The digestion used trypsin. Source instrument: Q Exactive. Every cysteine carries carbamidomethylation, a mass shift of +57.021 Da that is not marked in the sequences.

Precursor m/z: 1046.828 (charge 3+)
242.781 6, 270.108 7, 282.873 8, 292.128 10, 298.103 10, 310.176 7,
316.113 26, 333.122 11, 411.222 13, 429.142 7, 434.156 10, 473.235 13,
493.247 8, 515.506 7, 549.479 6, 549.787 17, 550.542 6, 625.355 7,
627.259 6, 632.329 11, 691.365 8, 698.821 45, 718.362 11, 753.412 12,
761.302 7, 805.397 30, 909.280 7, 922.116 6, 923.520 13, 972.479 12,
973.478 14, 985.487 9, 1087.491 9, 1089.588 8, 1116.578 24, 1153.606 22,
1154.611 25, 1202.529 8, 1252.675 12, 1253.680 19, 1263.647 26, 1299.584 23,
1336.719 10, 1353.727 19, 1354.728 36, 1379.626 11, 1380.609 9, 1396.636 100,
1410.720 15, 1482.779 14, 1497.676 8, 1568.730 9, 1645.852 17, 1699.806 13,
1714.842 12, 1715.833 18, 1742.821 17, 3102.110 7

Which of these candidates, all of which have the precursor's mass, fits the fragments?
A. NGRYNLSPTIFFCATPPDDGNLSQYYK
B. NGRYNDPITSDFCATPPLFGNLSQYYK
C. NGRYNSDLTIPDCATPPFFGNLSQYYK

Answer: A, NGRYNLSPTIFFCATPPDDGNLSQYYK. Matched ions (b and y): 17 for A, 4 for B and 3 for C.

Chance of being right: 0.99
Assigned peaks: 292.128 [internal QY], 310.176 [y2], 333.122 [internal CAT], 473.235 [y3], 493.247 [b9-H2O^2], 549.787 [b10-H2O^2], 632.329 [b11^2], 698.821 [y12^2], 718.362 [b6], 805.397 [b7], 972.479 [y8], 973.478 [y8 M+1], 985.487 [b9-H2O], 1087.491 [y9], 1116.578 [b10], 1202.529 [y10], 1263.647 [b11], 1299.584 [y11], 1379.626 [y12-NH3], 1396.636 [y12], 1410.720 [b12], 1497.676 [y13], 1568.730 [y14], 1714.842 [a15], 1715.833 [a15 M+1], 1742.821 [b15]
Likely co-fragmented peptide: EGEMYQTVTEGLQTLYTK, charge 2, m/z 1046.00; its peaks: 316.113 [b3], 411.222 [y3], 625.355 [y5], 753.412 [y6], 923.520 [y8], 1153.606 [y10], 1252.675 [y11], 1353.727 [y12]